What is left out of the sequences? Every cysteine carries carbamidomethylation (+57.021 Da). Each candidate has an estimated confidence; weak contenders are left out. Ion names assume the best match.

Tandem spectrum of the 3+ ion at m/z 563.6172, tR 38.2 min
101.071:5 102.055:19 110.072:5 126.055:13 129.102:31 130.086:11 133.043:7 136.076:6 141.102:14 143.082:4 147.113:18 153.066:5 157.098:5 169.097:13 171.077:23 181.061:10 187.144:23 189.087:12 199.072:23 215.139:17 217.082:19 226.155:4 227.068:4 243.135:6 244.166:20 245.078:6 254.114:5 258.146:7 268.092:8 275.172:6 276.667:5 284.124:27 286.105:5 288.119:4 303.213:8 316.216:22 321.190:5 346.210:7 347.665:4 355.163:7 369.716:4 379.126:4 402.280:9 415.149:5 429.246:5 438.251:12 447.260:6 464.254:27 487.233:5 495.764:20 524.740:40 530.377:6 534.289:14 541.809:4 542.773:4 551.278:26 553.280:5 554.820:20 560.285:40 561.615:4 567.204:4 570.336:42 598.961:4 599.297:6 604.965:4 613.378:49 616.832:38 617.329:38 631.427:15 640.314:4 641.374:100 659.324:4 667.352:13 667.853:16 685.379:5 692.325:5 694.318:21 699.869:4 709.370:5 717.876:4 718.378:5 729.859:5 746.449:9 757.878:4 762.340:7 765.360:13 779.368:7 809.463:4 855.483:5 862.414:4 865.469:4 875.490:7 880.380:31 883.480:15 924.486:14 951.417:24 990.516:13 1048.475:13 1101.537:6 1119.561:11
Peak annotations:
mz,ion
147.113,y1 +K
275.172,y2 +Q
346.210,y3 +A
447.260,y4 +T
534.289,y5 +S
694.318,y6 +C
347.665,y6²⁺
765.360,y7 +A
880.380,y8 +D
951.417,y9 +A
1048.475,y10 +P
524.740,y10²⁺
570.336,b6
641.374,b7 +A
321.190,b7²⁺
369.716,b8²⁺ +P
809.463,b9 +A
924.486,b10 +D
129.102,y1-H2O
130.086,y1-NH3
258.146,y2-NH3
429.246,y4-H2O
276.667,b6-H2O²⁺
613.378,a7
284.124,internal PAD
355.163,internal APAD
101.071,immonium Q
133.043,immonium C(cam)
Matches:
#1 RVGLSGAPADACSTAQK (prob. 99%)
PTMs: only the fixed ones
Chemical formula: C68H117N23O25S
Monoisotopic mass: 1687.8312 Da
Explained intensity: 40%
Cleavages seen: 11 of 16
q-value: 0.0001
Protein match: N-acylneuraminate cytidylyltransferase (CMAS, Q8NFW8)
Residues: 383-399
Precursor neutral mass: 1687.830 Da

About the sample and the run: The sample is from Homo sapiens. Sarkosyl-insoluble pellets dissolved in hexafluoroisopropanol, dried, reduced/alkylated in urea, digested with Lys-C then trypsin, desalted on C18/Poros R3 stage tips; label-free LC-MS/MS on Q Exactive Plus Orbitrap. Digestion was done with trypsin. Fragmentation technique: HCD.